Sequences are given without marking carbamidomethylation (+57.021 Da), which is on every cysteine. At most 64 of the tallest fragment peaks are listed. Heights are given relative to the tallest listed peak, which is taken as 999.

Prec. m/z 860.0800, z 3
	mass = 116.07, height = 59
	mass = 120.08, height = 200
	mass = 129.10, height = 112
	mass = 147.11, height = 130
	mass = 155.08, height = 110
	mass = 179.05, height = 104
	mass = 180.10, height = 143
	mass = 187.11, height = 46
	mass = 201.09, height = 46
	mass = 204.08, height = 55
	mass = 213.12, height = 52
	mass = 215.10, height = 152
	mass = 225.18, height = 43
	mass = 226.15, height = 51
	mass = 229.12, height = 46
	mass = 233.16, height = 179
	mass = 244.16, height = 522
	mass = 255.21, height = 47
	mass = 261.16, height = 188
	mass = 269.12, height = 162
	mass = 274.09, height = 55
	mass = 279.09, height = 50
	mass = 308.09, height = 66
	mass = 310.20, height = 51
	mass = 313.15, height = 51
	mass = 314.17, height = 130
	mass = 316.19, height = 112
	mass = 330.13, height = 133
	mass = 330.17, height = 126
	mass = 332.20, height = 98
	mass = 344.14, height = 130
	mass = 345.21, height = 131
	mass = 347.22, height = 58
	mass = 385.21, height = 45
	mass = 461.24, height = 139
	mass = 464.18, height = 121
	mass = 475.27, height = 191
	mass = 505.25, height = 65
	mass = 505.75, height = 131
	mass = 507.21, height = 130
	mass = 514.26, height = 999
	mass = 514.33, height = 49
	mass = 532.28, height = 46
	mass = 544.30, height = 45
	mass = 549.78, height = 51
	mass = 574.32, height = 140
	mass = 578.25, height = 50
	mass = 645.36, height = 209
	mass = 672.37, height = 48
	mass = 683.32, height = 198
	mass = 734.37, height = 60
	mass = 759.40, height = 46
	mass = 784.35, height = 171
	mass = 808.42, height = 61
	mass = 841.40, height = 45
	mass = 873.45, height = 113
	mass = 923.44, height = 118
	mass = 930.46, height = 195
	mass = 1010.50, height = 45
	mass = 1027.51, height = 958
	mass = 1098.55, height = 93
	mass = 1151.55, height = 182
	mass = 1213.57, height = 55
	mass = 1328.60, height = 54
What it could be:
- FLAELAYDLDVDDAPGNSQQATPK (99%)
PTMs: none
Formula: C113H172N28O41
Error: -2.1 ppm
Matched intensity: 77%
Cleavages seen: 20 of 23
Protein match: Glypican-3 (GPC3, P51654)
Protein positions: 522-545
Species: Homo sapiens
Order taken from the database: F1-L2, L9-D10, Q20-A21
Ions assigned:
	mass = 116.07, height = 59, id = unassigned
	mass = 120.08, height = 200, id = immonium F
	mass = 129.10, height = 112, id = y1-H2O
	mass = 147.11, height = 130, id = y1
	mass = 155.08, height = 110, id = internal PG
	mass = 179.05, height = 104, id = unassigned
	mass = 180.10, height = 143, id = unassigned
	mass = 187.11, height = 46, id = internal DV-CO
	mass = 201.09, height = 46, id = internal AE
	mass = 204.08, height = 55, id = unassigned
	mass = 213.12, height = 52, id = unassigned
	mass = 215.10, height = 152, id = internal DV
	mass = 225.18, height = 43, id = unassigned
	mass = 226.15, height = 51, id = y2-H2O
	mass = 229.12, height = 46, id = internal DL
	mass = 233.16, height = 179, id = a2
	mass = 244.16, height = 522, id = y2
	mass = 255.21, height = 47, id = unassigned
	mass = 261.16, height = 188, id = b2
	mass = 269.12, height = 162, id = internal PGN
	mass = 274.09, height = 55, id = unassigned
	mass = 279.09, height = 50, id = internal YD
	mass = 308.09, height = 66, id = unassigned
	mass = 310.20, height = 51, id = unassigned
	mass = 313.15, height = 51, id = unassigned
	mass = 314.17, height = 130, id = internal LAE
	mass = 316.19, height = 112, id = unassigned
	mass = 330.13, height = 133, id = internal DVD
	mass = 330.17, height = 126, id = unassigned
	mass = 332.20, height = 98, id = b3
	mass = 344.14, height = 130, id = internal DLD
	mass = 345.21, height = 131, id = y3
	mass = 347.22, height = 58, id = unassigned
	mass = 385.21, height = 45, id = internal AELA
	mass = 461.24, height = 139, id = b4
	mass = 464.18, height = 121, id = unassigned
	mass = 475.27, height = 191, id = unassigned
	mass = 505.25, height = 65, id = y10-H2O^2
	mass = 505.75, height = 131, id = y10-NH3^2
	mass = 507.21, height = 130, id = internal YDLD
	mass = 514.26, height = 999, id = y10^2
	mass = 514.33, height = 49, id = unassigned
	mass = 532.28, height = 46, id = unassigned
	mass = 544.30, height = 45, id = y5
	mass = 549.78, height = 51, id = y11^2
	mass = 574.32, height = 140, id = b5
	mass = 578.25, height = 50, id = unassigned
	mass = 645.36, height = 209, id = b6
	mass = 672.37, height = 48, id = y6
	mass = 683.32, height = 198, id = unassigned
	mass = 734.37, height = 60, id = unassigned
	mass = 759.40, height = 46, id = y7
	mass = 784.35, height = 171, id = unassigned
	mass = 808.42, height = 61, id = b7
	mass = 841.40, height = 45, id = unassigned
	mass = 873.45, height = 113, id = y8
	mass = 923.44, height = 118, id = b8
	mass = 930.46, height = 195, id = y9
	mass = 1010.50, height = 45, id = y10-NH3
	mass = 1027.51, height = 958, id = y10
	mass = 1098.55, height = 93, id = y11
	mass = 1151.55, height = 182, id = b10
	mass = 1213.57, height = 55, id = y12
	mass = 1328.60, height = 54, id = y13

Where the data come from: Sample: Homo sapiens. Conditions of this sample: material: urine; clinical group: healthy; extract: endogenous peptide fraction (ultrafiltrate); fraction: fraction 3-5; method: LC-MS/MS, Q Exactive. The method of fragmentation was HCD.